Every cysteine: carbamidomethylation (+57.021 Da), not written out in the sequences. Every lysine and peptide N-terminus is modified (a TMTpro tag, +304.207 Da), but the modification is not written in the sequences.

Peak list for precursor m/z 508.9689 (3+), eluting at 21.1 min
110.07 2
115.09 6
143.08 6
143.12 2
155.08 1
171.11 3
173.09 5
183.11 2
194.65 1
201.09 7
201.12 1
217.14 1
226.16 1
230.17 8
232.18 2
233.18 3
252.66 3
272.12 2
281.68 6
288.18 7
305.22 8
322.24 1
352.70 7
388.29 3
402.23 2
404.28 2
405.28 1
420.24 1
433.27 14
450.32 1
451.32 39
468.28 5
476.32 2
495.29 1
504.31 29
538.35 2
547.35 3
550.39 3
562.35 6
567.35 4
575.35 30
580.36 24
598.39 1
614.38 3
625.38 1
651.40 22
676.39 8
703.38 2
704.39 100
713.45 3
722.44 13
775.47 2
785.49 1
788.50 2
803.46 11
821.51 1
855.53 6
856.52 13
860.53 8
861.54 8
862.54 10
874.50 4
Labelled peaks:
ion	m/z
int(AA-CO)	115.09
int(AA)	143.08
int(VA-CO)	143.12
int(VA)	171.11
int(AE-CO)	173.09
int(AE)	201.09
y1^2	226.16
int(AAE)	272.12
y2-H2O^2	281.68
intact tag	305.22
a1	405.28
b1	433.27
y1	451.32
a2	476.32
b2	504.31
a3	547.35
y2-H2O	562.35
b3	575.35
y2	580.36
y3	651.40
a4	676.39
b4	704.39
y4	722.44
a5	775.47
b5	803.46
y5	821.51
b6	874.50
Best candidate: QAAEVAAEK
Estimated confidence: secure
Close rivals: none in contention
Chemical formula: C54[13C]14H115N13[15N]4O21
Explained intensity: 74%
Source protein: Pre-mRNA-splicing factor RBM22 (RBM22, Q9NW64)
Neutral mass: 1523.885 Da
Residues the ladder does not order: none

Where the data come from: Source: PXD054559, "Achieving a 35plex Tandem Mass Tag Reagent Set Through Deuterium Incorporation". The sample was obtained from Homo sapiens. Experimental condition: material: cells. Digestion: trypsin. For these spectra the fragmentation method was HCD.